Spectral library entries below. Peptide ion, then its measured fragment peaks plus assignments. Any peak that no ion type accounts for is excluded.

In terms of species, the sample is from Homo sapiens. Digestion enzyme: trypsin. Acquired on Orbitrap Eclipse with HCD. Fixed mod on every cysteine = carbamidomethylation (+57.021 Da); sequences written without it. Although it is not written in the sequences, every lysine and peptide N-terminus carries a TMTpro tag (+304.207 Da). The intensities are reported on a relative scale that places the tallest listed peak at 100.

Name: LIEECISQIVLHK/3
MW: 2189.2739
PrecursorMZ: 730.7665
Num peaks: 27
110.071 18 immonium H
201.123 8 int. IS
216.097 19 int. SQ
294.693 48 y2^2
305.214 37 whole tag
329.180 6 int. ISQ
351.235 11 y3^2
390.303 7 a1
400.768 11 y4^2
418.298 39 b1
451.319 100 y1
531.382 48 b2
588.378 81 y2
660.424 34 b3
701.462 43 y3
789.467 46 b4
800.530 27 y4
913.615 13 y5
921.504 9 a5
949.497 53 b5
1062.581 17 b6
1128.699 6 y7
1131.606 13 b7-H2O
1149.611 11 b7
1259.660 11 b8-H2O
1277.671 14 b8
1390.757 6 b9
ID confidence: 99%

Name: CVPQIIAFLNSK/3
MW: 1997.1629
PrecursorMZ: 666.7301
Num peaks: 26
120.081 20 immonium F
191.118 4 int. AF-CO
198.123 4 int. PQ-CO
199.180 5 int. II-CO
219.113 4 int. AF
226.118 39 int. PQ
227.175 5 int. II
305.214 13 whole tag
339.202 6 int. PQI
451.320 36 y1
465.245 28 b1
536.318 10 a2
538.352 24 y2
564.313 100 b2
635.368 10 y3-NH3
652.394 39 y3
748.453 5 y4-NH3
761.428 5 a4
765.478 12 y4
789.424 75 b4
902.507 25 b5
903.510 27 b5 isotope
912.545 6 y5
983.583 5 y6
1086.627 4 b7
1087.632 4 b7 isotope
ID confidence: 99%